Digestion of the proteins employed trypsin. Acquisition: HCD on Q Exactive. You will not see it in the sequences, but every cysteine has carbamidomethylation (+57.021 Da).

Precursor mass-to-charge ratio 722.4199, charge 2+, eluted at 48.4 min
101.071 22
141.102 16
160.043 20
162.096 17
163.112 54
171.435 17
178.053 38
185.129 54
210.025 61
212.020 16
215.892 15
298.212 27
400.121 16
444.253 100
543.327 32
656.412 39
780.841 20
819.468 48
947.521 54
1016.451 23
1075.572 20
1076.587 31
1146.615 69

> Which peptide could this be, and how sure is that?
{"LAIAQQYLVPTAR": "confident, 99%"}

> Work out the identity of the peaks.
{"444.253": "y4", "543.327": "y5", "656.412": "y6", "819.468": "y7", "947.521": "y8", "1075.572": "y9", "1146.615": "y10", "185.129": "b2", "298.212": "b3", "101.071": "Imm-Q"}

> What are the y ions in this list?
y4, y5, y6, y7, y8, y9 and y10.

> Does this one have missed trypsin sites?
No, none.

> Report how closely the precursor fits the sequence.
+0.5 ppm, based on a calculated m/z of 722.4196.

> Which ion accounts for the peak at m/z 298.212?
For m/z 298.212, the assignment is b3: the first 3 residues (LAI), charge 1+.